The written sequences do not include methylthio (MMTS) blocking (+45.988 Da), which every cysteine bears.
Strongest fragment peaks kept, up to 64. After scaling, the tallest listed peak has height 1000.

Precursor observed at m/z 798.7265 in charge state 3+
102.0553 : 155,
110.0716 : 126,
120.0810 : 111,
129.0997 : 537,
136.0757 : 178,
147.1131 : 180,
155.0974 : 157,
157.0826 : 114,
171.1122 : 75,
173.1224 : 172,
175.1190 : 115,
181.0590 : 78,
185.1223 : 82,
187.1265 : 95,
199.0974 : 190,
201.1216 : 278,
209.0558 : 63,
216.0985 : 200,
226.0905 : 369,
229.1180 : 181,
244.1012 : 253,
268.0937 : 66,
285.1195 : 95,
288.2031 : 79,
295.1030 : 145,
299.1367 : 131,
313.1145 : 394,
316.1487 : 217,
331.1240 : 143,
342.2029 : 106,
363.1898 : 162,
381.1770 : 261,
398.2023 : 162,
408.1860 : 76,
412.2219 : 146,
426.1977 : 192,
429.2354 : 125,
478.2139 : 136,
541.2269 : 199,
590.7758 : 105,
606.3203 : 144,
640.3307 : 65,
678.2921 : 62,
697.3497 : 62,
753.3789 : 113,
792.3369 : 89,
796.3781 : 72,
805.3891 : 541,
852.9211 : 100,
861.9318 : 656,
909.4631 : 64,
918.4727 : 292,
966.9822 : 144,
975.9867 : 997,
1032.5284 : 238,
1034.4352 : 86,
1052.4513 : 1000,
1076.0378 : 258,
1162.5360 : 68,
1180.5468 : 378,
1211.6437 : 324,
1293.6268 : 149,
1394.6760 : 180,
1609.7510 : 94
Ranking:
* ENSIDILSQTIKPYNAEDSEK (very strong)
Modifications: none; Elemental formula: C102H164N26O40; Calculated mass: 2393.1598 Da; Error: -0.9 ppm; Bond coverage: 15 of 20; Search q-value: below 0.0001
Identified fragments: [(102.06, "a1"), (136.08, "immonium Y"), (147.11, "y1"), (201.12, "internal SI"), (216.10, "a2"), (229.12, "internal ID"), (313.11, "b3-H2O"), (316.15, "internal SID"), (331.12, "b3"), (342.20, "internal IDI"), (363.19, "y3"), (426.20, "b4-H2O"), (429.24, "internal SIDI"), (478.21, "y4"), (541.23, "b5-H2O"), (590.78, "y10++"), (678.29, "y6"), (792.34, "y7"), (796.38, "y14-H2O++"), (805.39, "y14++"), (852.92, "y15-H2O++"), (861.93, "y15++"), (909.46, "y16-H2O++"), (918.47, "y16++"), (966.98, "y17-H2O++"), (975.99, "y17++"), (1032.53, "y18++"), (1034.44, "y9-H2O"), (1052.45, "y9"), (1076.04, "y19++"), (1162.54, "y10-H2O"), (1180.55, "y10"), (1293.63, "y11"), (1394.68, "y12")]

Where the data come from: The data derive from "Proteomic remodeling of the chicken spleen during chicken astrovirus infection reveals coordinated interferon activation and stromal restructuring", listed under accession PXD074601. The sample was sourced from Gallus gallus. Conditions of this sample: strain: specific-pathogen-free White Leghorn; material: spleen; time: 4 days post-infection. Peptides were generated by digestion with trypsin. Spectra were acquired on Q Exactive.